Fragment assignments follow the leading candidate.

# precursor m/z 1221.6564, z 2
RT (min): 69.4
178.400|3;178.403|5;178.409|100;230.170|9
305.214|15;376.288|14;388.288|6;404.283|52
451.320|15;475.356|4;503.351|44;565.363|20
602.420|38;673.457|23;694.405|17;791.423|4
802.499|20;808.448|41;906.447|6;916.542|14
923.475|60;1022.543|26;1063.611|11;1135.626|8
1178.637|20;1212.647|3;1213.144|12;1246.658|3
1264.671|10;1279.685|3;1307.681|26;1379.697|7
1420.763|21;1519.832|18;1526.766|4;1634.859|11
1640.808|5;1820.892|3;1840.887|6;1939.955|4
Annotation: 305.21 is whole tag; 376.29 is a1; 404.28 is b1; 451.32 is y1; 475.36 is a2; 503.35 is b2; 565.36 is y2; 602.42 is b3; 673.46 is b4; 694.41 is y3; 791.42 is y4-NH3; 802.50 is b5; 808.45 is y4; 906.45 is y5-NH3; 916.54 is b6; 923.48 is y5; 1022.54 is y6; 1063.61 is b7; 1135.63 is y7; 1178.64 is b8; 1212.65 is precursor-H2O++; 1213.14 is precursor-NH3++; 1246.66 is y8-H2O; 1264.67 is y8; 1279.69 is a9; 1307.68 is b9; 1379.70 is y9; 1420.76 is b10; 1519.83 is b11; 1526.77 is y10; 1634.86 is b12; 1640.81 is y11; 1840.89 is y13; 1939.96 is y14
Best match: (tmtpro)-VVVAENFDEIVN(deam)NENK(tmtpro)
Assignment confidence: 0.99
Other candidates: none close
Modified residues: a TMTpro tag on the N-terminus, deamidation on N12 and a TMTpro tag on K16
Theoretical neutral mass: 2441.2935 Da
Explained intensity: 82%
Cleavages seen: 15 of 15
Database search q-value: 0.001
Source protein: Protein disulfide-isomerase A3 (PDIA3, P30101)
Neutral mass: 2441.298 Da

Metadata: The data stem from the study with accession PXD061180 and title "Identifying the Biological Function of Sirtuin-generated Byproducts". Sample species: Homo sapiens. The study asks whether O-acetyl-ADP-ribose, a byproduct of sirtuin deacetylation, and related metabolites bind proteins. HCT116 cell lysates were treated with water or each metabolite, heated over a temperature gradient, and the soluble proteome was quantified in one TMTpro multiplex using a proteome integral solubility (PISA) assay. The runs are basic reversed-phase fractions of that single multiplex. Protease used: trypsin. Run on Orbitrap Fusion Lumos, fragmented with HCD.